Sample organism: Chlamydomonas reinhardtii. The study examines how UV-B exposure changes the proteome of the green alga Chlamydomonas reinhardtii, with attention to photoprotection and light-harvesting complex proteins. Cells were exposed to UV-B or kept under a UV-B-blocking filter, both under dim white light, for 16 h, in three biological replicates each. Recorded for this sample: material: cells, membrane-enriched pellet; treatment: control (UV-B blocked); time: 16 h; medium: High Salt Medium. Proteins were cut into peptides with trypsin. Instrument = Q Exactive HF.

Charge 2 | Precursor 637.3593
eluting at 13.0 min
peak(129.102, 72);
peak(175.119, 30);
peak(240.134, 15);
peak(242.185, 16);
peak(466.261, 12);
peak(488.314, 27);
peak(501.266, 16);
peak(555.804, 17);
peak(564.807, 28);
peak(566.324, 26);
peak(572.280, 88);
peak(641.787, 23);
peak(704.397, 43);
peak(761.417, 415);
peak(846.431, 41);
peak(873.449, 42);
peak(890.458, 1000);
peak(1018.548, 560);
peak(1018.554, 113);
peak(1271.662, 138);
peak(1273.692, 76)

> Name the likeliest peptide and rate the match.
AAIKEGSELTVR
Conf.: 0.99
Other candidates: -

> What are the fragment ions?
175.119 y1 | 704.397 y6 | 761.417 y7 | 890.458 y8 | 1018.554 y9 | 566.324 y10²⁺ | 501.266 y9-NH3²⁺ | 242.185 int. IK

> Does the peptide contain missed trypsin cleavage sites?
The count is 1, after K4.